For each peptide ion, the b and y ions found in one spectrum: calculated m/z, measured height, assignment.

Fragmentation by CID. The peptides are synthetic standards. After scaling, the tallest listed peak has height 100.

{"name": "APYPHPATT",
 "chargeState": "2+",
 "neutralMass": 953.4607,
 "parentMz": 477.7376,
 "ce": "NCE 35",
 "peaks": [[169.097, 12, "b2"], [221.113, 15, "y2"], [283.640, 1, "b5^2"], [292.150, 1, "y3"], [312.161, 1, "y6^2"], [332.160, 23, "b3"], [332.166, 23, "b6^2"], [367.685, 12, "b7^2"], [389.203, 57, "y4"], [393.693, 35, "y7^2"], [418.208, 46, "b8^2"], [429.213, 3, "b4"], [442.219, 100, "y8^2"], [526.262, 6, "y5"], [566.272, 66, "b5"], [623.315, 52, "y6"], [663.325, 3, "b6"], [734.362, 29, "b7"], [786.378, 35, "y7"], [835.410, 11, "b8"], [883.431, 3, "y8"]]}

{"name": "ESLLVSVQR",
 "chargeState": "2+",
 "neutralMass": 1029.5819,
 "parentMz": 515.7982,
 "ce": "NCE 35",
 "peaks": [[175.119, 2, "y1"], [217.082, 1, "b2"], [245.143, 1, "y4^2"], [303.178, 8, "y2"], [330.166, 5, "b3"], [351.219, 1, "y6^2"], [402.246, 9, "y3"], [407.761, 2, "y7^2"], [443.250, 9, "b4"], [451.277, 1, "y8^2"], [489.278, 100, "y4"], [542.318, 11, "b5"], [588.346, 47, "y5"], [629.350, 2, "b6"], [701.430, 12, "y6"], [728.419, 1, "b7"], [814.515, 4, "y7"], [856.477, 2, "b8"], [901.547, 1, "y8"]]}

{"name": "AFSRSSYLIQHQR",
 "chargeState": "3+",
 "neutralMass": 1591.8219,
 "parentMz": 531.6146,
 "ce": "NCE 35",
 "peaks": [[175.119, 9, "y1"], [219.113, 2, "b2"], [220.622, 6, "y3^2"], [231.627, 1, "b4^2"], [303.178, 22, "y2"], [306.145, 1, "b3"], [318.659, 1, "b6^2"], [341.193, 15, "y5^2"], [397.735, 7, "y6^2"], [400.190, 12, "b7^2"], [440.236, 72, "y3"], [456.732, 16, "b8^2"], [462.246, 6, "b4"], [479.267, 5, "y7^2"], [513.274, 17, "b9^2"], [522.783, 61, "y8^2"], [549.278, 2, "b5"], [566.299, 3, "y9^2"], [568.295, 100, "y4"], [577.304, 3, "b10^2"], [636.310, 8, "b6"], [644.349, 2, "y10^2"], [645.833, 23, "b11^2"], [681.379, 38, "y5"], [687.865, 15, "y11^2"], [709.862, 15, "b12^2"], [761.400, 5, "y12^2"], [794.463, 6, "y6"], [799.373, 33, "b7"], [912.457, 66, "b8"], [957.526, 1, "y7"], [1025.542, 12, "b9"], [1044.558, 1, "y8"], [1153.600, 7, "b10"]]}

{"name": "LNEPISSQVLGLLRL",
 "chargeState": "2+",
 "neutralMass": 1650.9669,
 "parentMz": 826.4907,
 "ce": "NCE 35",
 "peaks": [[288.203, 16, "y2"], [357.177, 18, "b3"], [392.276, 1, "y7^2"], [401.287, 21, "y3"], [454.230, 3, "b4"], [456.305, 1, "y8^2"], [499.821, 1, "y9^2"], [514.371, 10, "y4"], [543.338, 2, "y10^2"], [567.314, 10, "b5"], [571.393, 63, "y5"], [648.406, 100, "y12^2"], [654.346, 15, "b6"], [684.477, 44, "y6"], [712.927, 64, "y13^2"], [741.378, 5, "b7"], [760.943, 58, "b14^2"], [769.949, 16, "y14^2"], [783.545, 29, "y7"], [869.436, 7, "b8"], [911.604, 13, "y8"], [968.505, 14, "b9"], [998.636, 46, "y9"], [1081.589, 20, "b10"], [1085.668, 36, "y10"], [1138.610, 5, "b11"], [1198.752, 5, "y11"], [1251.694, 14, "b12"], [1295.805, 63, "y12"], [1364.778, 12, "b13"], [1424.847, 5, "y13"], [1538.890, 1, "y14"]]}

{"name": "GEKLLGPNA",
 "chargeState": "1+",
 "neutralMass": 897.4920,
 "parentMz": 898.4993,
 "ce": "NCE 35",
 "peaks": [[301.151, 11, "y3"], [315.166, 3, "b3"], [358.172, 12, "y4"], [428.250, 24, "b4"], [471.256, 31, "y5"], [541.334, 100, "b5"], [584.340, 24, "y6"], [598.356, 88, "b6"], [695.409, 16, "b7"], [712.435, 32, "y7"], [809.452, 21, "b8"], [841.478, 1, "y8"]]}

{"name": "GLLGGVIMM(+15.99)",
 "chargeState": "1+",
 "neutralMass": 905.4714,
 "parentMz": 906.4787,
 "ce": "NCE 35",
 "peaks": [[284.197, 1, "b3"], [297.094, 13, "y2"], [341.218, 2, "b4"], [398.240, 4, "b5"], [410.178, 31, "y3"], [497.308, 71, "b6"], [509.246, 6, "y4"], [566.268, 7, "y5"], [610.392, 100, "b7"], [623.289, 29, "y6"], [736.373, 40, "y7"], [741.433, 95, "b8"], [849.457, 1, "y8"]]}

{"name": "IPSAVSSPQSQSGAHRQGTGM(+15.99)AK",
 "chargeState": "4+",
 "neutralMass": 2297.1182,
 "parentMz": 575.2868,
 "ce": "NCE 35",
 "peaks": [[183.096, 5, "y3^2"], [211.144, 12, "b2"], [218.150, 1, "y2"], [262.131, 1, "y5^2"], [298.176, 2, "b3"], [334.503, 2, "y9^3"], [358.182, 1, "y10^3"], [369.213, 7, "b4"], [377.189, 3, "y11^3"], [406.200, 6, "y12^3"], [422.207, 1, "y4"], [432.721, 9, "y8^2"], [448.886, 3, "y13^3"], [468.282, 15, "b5"], [477.897, 20, "y14^3"], [501.251, 13, "y9^2"], [520.583, 1, "y15^3"], [523.254, 8, "y5"], [530.938, 19, "b16^3"], [536.769, 10, "y10^2"], [552.934, 41, "y16^3"], [555.314, 13, "b6"], [565.280, 42, "y11^2"], [580.276, 1, "y6"], [592.631, 1, "b18^3"], [608.796, 51, "y12^2"], [626.314, 2, "b19^3"], [642.346, 17, "b7"], [643.978, 56, "y19^3"], [645.321, 6, "b20^3"], [667.657, 37, "y20^3"], [672.826, 25, "y13^2"], [694.332, 6, "b21^3"], [696.668, 100, "y21^3"], [708.334, 10, "y7"], [716.341, 60, "y14^2"], [717.852, 17, "b15^2"], [739.398, 1, "b8"], [780.371, 7, "y15^2"], [864.436, 2, "y8"], [867.457, 9, "b9"], [872.413, 7, "y17^2"], [888.443, 1, "b18^2"], [915.929, 24, "y18^2"], [938.967, 1, "b19^2"], [954.489, 1, "b10"], [965.463, 3, "y19^2"], [967.477, 2, "b20^2"], [1001.495, 2, "y9"], [1082.548, 1, "b11"], [1169.580, 1, "b12"], [1226.601, 1, "b13"], [1297.638, 1, "b14"]]}

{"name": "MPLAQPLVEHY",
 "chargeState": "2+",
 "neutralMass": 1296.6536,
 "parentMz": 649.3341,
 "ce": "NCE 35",
 "peaks": [[229.101, 2, "b2"], [319.140, 11, "y2"], [342.185, 28, "b3"], [413.222, 15, "b4"], [443.227, 1, "y7^2"], [448.183, 11, "y3"], [535.287, 3, "y9^2"], [541.280, 44, "b5"], [547.251, 8, "y4"], [558.797, 36, "b10^2"], [583.814, 75, "y10^2"], [638.333, 1, "b6"], [660.335, 2, "y5"], [751.417, 5, "b7"], [757.388, 100, "y6"], [850.486, 11, "b8"], [885.446, 14, "y7"], [956.484, 33, "y8"], [979.528, 13, "b9"], [1069.568, 16, "y9"], [1116.587, 1, "b10"], [1166.620, 9, "y10"]]}

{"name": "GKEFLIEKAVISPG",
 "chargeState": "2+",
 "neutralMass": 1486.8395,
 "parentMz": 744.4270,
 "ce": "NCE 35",
 "peaks": [[260.124, 26, "y3"], [315.166, 3, "b3"], [336.208, 1, "y7^2"], [373.208, 2, "y4"], [409.226, 1, "b7^2"], [457.271, 1, "y9^2"], [462.235, 4, "b4"], [472.277, 2, "y5"], [473.274, 1, "b8^2"], [508.792, 2, "b9^2"], [543.314, 3, "y6"], [558.327, 9, "b10^2"], [575.319, 17, "b5"], [587.348, 1, "y11^2"], [614.869, 28, "b11^2"], [658.385, 100, "b12^2"], [671.409, 12, "y7"], [688.403, 35, "b6"], [706.911, 19, "b13^2"], [715.916, 2, "y13^2"], [800.451, 21, "y8"], [817.445, 14, "b7"], [913.535, 21, "y9"], [945.540, 8, "b8"], [1016.578, 11, "b9"], [1026.619, 8, "y10"], [1115.646, 35, "b10"], [1173.688, 6, "y11"], [1228.730, 98, "b11"], [1302.730, 4, "y12"], [1315.762, 79, "b12"]]}

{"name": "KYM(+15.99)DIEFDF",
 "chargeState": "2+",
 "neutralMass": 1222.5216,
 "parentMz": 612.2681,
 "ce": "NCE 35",
 "peaks": [[281.113, 41, "y2"], [292.166, 3, "b2"], [334.160, 1, "b5^2"], [398.681, 1, "b6^2"], [428.182, 43, "y3"], [439.201, 12, "b3"], [472.215, 5, "b7^2"], [529.729, 56, "b8^2"], [554.228, 4, "b4"], [557.224, 57, "y4"], [667.312, 79, "b5"], [670.308, 3, "y5"], [785.335, 6, "y6"], [796.355, 78, "b6"], [932.371, 2, "y7"], [943.423, 83, "b7"], [1058.450, 100, "b8"]]}